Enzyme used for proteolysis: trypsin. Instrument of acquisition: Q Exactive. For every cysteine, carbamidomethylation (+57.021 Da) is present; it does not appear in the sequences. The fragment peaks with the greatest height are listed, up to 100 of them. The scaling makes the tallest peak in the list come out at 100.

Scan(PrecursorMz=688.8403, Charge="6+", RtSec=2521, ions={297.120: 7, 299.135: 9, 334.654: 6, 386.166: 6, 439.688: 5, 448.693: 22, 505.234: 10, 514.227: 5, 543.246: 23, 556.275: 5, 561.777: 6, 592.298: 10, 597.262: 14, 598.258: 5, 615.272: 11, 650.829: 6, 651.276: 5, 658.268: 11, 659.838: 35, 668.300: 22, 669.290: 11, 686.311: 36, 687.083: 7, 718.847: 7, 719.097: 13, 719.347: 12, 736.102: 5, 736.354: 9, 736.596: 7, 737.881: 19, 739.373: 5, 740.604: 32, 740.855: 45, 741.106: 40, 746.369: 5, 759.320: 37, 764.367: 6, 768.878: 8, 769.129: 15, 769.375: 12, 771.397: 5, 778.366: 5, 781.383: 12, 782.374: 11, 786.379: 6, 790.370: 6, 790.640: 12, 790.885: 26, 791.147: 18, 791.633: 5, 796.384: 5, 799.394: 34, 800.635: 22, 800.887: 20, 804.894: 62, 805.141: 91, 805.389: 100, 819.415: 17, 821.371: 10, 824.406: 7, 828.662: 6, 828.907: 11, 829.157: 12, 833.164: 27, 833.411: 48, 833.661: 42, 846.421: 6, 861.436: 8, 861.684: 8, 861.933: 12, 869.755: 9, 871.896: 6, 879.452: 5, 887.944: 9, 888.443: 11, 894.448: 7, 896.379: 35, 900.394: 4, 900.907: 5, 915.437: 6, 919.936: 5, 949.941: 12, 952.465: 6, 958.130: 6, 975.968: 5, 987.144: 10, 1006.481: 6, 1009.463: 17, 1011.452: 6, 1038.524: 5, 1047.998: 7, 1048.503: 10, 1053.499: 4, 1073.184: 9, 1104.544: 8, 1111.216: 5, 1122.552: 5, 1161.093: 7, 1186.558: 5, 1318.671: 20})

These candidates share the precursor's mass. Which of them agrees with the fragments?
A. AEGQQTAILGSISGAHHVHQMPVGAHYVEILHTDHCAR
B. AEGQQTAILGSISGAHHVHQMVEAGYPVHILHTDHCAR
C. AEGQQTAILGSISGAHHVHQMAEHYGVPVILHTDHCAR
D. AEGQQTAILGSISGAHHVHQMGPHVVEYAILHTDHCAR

Final answer: C, AEGQQTAILGSISGAHHVHQMAEHYGVPVILHTDHCAR. Series b and y, matched ions: 22 for A, 21 for B, 27 for C and 21 for D.

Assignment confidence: confident
Assignments: y4 at 543.246; y5 at 658.268; y6 at 759.320; y7 at 896.379; y7^2 at 448.693; y8 at 1009.463; y8^2 at 505.234; y9 at 1122.552; y9^2 at 561.777; y11 at 1318.671; y11^2 at 659.838; y13^2 at 737.881; y14^2 at 819.415; y15^2 at 887.944; y15^3 at 592.298; y16^2 at 952.465; y18^2 at 1053.499; y22^3 at 869.755; y23^3 at 915.437; y25^3 at 958.130; y26^3 at 987.144; b4 at 386.166; b5 at 514.227; b6 at 615.272; b7 at 686.311; b8 at 799.394; b18^2 at 879.452; y7-H2O^2 at 439.688; y9-H2O at 1104.544; y11-H2O^2 at 650.829; b6-H2O at 597.262; b7-H2O at 668.300; b7-NH3 at 669.290; b8-H2O at 781.383; b8-NH3 at 782.374; b11-H2O at 1038.524; a8 at 771.397; b6-H2O+i at 598.258; y15^2+i at 888.443